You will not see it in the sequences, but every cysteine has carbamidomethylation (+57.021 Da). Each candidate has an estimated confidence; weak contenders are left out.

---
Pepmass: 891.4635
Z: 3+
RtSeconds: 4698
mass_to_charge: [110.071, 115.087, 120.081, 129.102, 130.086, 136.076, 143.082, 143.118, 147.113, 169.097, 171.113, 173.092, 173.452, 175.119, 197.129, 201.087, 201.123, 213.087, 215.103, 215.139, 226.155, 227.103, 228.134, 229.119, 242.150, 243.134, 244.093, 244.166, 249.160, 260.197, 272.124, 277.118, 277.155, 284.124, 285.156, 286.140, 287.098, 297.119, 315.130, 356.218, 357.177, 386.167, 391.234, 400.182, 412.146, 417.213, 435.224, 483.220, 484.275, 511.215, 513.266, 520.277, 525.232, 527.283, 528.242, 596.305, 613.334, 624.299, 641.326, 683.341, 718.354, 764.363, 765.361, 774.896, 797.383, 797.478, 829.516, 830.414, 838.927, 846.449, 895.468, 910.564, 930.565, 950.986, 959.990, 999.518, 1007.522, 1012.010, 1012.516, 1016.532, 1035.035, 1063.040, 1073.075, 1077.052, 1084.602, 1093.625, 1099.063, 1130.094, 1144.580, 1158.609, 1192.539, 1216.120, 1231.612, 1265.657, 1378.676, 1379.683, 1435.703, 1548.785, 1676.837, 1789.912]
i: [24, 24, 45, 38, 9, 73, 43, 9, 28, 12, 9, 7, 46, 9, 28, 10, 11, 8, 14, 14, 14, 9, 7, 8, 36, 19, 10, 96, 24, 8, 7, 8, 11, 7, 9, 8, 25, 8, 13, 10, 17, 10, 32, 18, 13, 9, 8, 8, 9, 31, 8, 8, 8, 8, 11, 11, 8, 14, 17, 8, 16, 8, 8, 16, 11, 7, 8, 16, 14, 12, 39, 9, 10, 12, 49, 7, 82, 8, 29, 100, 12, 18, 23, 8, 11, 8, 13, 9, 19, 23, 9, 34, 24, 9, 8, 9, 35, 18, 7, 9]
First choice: AAVN[Deamidated]GNILELQLGFSHPINYEFPK, 0.99
Formula: C124H186N30O36
Monoisotopic mass: 2671.3646 Da
Error: +1.5 ppm
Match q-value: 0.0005
Protein's organism: Sulfurospirillum multivorans
Precursor neutral mass: 2671.369 Da
Order taken from the database: P17-I18
Explained peaks:
y17^2 1016.532
y2 244.166
y8 1007.522
imm(Y) 136.076
y16^2 959.990
imm(F) 120.081
b2 143.082
y15^2 895.468
y1-H2O 129.102
b3 242.150
y12 1435.703
y21^2 1216.120
y3 391.234
b6-NH3 511.215
y1 147.113
internal N[Deamidated]GN 287.098
a2 115.087
imm(H) 110.071
y10 1231.612
y20^2 1158.609
y18^2 1073.075
internal LE 243.134
y9 1144.580
y13 1548.785
internal N[Deamidated]GNI 400.182
b7 641.326
b4 357.177
y12^2 718.354
y13^2 774.896
y14-NH3^2 830.414
internal LE-CO 215.139
y2-H2O 226.155
internal VN[Deamidated] 215.103
y14^2 838.927
b7-NH3 624.299
y16-H2O^2 950.986
y6 797.383
b6 528.242
internal VN[Deamidated]GN 386.167
internal ILE 356.218
y19^2 1130.094
internal LELQ 484.275
y1-NH3 130.086
y22^2 1265.657
internal GNI 285.156
y11 isotope 1379.683
internal AV-CO 143.118
internal AV 171.113
internal AVN[Deamidated] 286.140
b20^2 1077.052
y5 683.341
y4 520.277
a7 613.334
internal PINYEF 764.363
y11 1378.676
internal EF 277.118
internal NI 228.134
internal VN[Deamidated]G 272.124
y14 1676.837

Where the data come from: Organisms in this study: Sulfurospirillum multivorans and Sulfurospirillum cavolei NBRC 109482. Sample details: material: cells; extract: crude extract, short SDS gel cleanup. The sample was digested using trypsin. Which instrument and fragmentation? Orbitrap Fusion and HCD.